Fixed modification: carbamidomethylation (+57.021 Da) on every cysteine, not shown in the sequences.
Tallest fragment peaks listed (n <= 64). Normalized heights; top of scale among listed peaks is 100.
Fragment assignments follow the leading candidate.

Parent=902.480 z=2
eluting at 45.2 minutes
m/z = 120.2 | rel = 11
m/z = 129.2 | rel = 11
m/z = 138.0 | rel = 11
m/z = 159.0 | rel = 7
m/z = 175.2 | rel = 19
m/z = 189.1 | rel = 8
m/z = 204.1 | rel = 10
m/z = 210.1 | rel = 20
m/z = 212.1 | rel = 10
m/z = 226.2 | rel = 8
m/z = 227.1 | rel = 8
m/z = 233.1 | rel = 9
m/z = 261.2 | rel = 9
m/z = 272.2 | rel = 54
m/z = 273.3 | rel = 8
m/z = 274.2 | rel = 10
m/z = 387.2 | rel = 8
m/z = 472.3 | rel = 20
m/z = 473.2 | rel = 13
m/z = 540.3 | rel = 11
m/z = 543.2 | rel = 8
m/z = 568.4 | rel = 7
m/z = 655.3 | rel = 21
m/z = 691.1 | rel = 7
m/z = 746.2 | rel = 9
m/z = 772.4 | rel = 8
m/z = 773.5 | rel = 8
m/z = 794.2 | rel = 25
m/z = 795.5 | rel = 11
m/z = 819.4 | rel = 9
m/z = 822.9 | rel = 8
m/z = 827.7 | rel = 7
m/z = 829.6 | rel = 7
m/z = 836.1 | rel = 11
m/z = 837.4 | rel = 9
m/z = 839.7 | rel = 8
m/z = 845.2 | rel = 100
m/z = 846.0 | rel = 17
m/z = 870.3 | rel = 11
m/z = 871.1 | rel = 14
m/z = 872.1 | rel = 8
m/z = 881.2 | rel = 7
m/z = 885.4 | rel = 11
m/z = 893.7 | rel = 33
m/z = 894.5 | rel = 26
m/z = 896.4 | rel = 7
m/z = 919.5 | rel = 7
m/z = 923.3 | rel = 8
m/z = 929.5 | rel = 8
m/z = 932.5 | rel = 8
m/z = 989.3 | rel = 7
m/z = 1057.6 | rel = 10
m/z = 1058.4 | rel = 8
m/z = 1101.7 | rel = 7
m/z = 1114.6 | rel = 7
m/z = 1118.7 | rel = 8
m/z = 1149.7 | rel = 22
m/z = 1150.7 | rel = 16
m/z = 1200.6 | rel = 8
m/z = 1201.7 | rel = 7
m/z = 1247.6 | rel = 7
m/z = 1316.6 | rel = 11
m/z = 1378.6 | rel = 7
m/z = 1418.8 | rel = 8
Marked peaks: 175.2 [y1], 1149.7 [y9], 1418.8 [y12], 845.2 [y14²⁺], 540.3 [b5], 655.3 [b6], 1247.6 [y10-NH3], 836.1 [y14-H2O²⁺], 212.1 [b2-H2O], 893.7 [parent-H2O²⁺], 120.2 [imm F], 1150.7 [y9 13C]
Proposed sequence: DNRPGDKFQLTFPLR
Estimated probability: 90%
Alternatives: nothing close
Modified residues: none
Calculated monoisotopic mass: 1802.9428 Da
Matched intensity: 33%
Residues the ladder does not order: N2-R3, P4-G5, K7-L14

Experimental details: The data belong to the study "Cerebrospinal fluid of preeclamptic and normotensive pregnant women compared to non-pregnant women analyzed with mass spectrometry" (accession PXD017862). organism=Homo sapiens. Conditions of this sample: material: cerebrospinal fluid; clinical group: preeclampsia. Protease for the digest: trypsin. Recorded on Orbitrap Fusion Lumos. Fragment m/z values are accurate only to about 0.5.